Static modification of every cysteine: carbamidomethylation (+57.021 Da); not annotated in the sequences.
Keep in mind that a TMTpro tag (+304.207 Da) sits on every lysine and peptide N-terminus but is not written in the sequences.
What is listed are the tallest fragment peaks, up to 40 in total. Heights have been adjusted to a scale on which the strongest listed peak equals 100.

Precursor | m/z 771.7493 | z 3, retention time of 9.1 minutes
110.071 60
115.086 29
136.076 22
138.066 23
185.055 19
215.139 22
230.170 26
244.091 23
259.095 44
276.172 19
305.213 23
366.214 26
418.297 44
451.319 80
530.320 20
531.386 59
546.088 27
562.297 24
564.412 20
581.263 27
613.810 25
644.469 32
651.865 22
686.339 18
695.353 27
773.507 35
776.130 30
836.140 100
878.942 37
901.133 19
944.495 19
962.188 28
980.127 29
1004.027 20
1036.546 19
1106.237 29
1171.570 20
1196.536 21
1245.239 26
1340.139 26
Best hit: LLLEEDENEESGSIK
Chance of being right: 90%
Modifications: only the fixed ones
Elemental formula: C87[13C]14H167N19[15N]4O37
Calculated monoisotopic mass: 2312.2244 Da
Precursor mass error: +0.7 ppm
Matched intensity: 26%
Cleavages seen: 6 of 14
Source protein: DnaJ homolog subfamily C member 13 (DNAJC13, O75165)
Location: 834-848
Organism: Homo sapiens
What each peak is:
whole tag: 305.213
b1+: 418.297
y1+: 451.319
b2+: 531.386
y2+: 564.412
b3+: 644.469
b4+: 773.507
y7-NH3+: 1036.546

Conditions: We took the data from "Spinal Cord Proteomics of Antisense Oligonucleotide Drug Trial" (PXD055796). The biological source of the sample is Homo sapiens. Peptides were produced with trypsin as the protease. Acquisition details: instrument Orbitrap Astral, fragmentation HCD.